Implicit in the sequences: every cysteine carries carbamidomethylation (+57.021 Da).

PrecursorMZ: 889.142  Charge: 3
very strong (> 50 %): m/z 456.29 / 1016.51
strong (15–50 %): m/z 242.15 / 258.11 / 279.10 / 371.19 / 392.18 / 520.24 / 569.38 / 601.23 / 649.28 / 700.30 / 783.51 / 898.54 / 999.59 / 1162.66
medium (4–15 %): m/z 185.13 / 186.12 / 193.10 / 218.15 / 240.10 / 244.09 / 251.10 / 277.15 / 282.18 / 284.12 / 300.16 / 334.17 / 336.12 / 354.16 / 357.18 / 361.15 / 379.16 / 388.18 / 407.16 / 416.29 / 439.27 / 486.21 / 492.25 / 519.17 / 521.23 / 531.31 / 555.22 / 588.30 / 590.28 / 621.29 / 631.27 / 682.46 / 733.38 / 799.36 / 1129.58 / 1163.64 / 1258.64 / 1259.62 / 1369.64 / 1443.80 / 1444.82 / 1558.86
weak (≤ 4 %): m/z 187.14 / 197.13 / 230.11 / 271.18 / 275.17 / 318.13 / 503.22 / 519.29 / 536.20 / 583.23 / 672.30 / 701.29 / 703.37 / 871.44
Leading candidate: IADGYITTSGKDPALYTDTLLPALR
Probability: 0.99
Other candidates: n/a
PTMs: none
Calculated monoisotopic mass: 2664.4010 Da
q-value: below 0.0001
Stretches of unproven order: I1-A2, I6-K11, D12-L15, P22-R25
Marked peaks: b_2 = 185.13; int. ADG = 244.09; y_2-NH3 = 271.18; int. PAL = 282.18; int. DPA = 284.12; b_3 = 300.16; int. TDT = 318.13; int. GYI = 334.17; int. DGY = 336.12; b_4 = 357.18; int. SGKD = 388.18; int. ADGY = 407.16; y_4-NH3 = 439.27; y_4 = 456.29; a_5 = 492.25; b_5 = 520.24; y_5 = 569.38; y_6 = 682.46; y_7 = 783.51; y_8 = 898.54; y_9 = 999.59; y_10 = 1162.66; y_14 = 1558.86
Likely co-fragmented peptide: YDIQEIPADMADVVAK [z=2] - y_2 = 218.15; b_2 = 279.10; b_3 = 392.18; y_4 = 416.29; y_5 = 531.31; b_5 = 649.28; y_10 = 1016.51; y_12 = 1258.64

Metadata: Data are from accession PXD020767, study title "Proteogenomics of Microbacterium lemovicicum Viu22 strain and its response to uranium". Organism: Microbacterium sp. LEw-1055. Conditions of this sample: strain: Viu22. Digestion protease: trypsin. The instrument used was Q Exactive HF.